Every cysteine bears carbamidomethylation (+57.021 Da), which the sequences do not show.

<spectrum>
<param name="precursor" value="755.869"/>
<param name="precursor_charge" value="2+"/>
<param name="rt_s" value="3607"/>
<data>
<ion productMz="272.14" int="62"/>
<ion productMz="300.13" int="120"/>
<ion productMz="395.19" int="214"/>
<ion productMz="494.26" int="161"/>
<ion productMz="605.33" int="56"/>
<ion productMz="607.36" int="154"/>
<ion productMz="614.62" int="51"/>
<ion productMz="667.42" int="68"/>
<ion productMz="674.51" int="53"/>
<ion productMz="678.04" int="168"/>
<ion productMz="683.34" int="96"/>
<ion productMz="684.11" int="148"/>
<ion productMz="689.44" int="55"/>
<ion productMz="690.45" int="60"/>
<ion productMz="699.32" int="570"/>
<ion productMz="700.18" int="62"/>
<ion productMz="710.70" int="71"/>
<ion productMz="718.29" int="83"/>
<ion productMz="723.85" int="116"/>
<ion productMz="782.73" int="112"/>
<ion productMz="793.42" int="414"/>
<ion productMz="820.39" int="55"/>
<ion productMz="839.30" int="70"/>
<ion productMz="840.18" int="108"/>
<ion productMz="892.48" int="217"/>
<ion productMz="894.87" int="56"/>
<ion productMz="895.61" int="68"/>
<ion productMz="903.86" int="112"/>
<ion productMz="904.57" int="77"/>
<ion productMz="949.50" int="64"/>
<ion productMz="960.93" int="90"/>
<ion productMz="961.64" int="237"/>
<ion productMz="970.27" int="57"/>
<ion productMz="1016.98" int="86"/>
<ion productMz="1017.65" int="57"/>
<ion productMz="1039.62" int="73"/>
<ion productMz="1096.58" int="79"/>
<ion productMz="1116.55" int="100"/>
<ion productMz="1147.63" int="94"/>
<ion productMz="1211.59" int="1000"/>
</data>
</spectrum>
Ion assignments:
  272.14 a(2)
  300.13 b(2)
  395.19 y(3)
  494.26 y(4)
  607.36 y(5)
  699.32 y(12) 2+
  718.29 b(6)
  793.42 y(7)
  892.48 y(8)
  904.57 b(8)
  1017.65 b(9)
  1039.62 y(9)
  1096.58 y(10)
  1116.55 b(10)
  1211.59 y(11)
Possible identities:
#1 IWN[Deamidated]GM[Oxidation]VGELVYGR [0.99]
PTMs: deamidation on N3 and oxidation on M5; Formula: C68H103N17O20S; Theoretical neutral mass: 1509.7286 Da; Intensity explained: 60%; Bond coverage: 9 of 12; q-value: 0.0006; Observed mass: 1509.723 Da

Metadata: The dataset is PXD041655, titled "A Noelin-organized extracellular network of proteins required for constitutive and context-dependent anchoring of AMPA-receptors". The study's record names Mus musculus and Rattus norvegicus. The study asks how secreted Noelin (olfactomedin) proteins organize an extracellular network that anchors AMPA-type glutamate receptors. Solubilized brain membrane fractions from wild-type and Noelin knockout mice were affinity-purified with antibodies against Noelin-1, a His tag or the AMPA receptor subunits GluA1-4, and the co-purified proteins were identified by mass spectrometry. Recorded for this sample: method: Orbitrap Elite, nanoLC-MS/MS, CID top-10, positive; genotype: wild type; treatment: affinity purification with anti-GluA1-4 antibody mix. Digestion: trypsin. Fragmentation method: CID. Fragment tolerance: 0.5 m/z.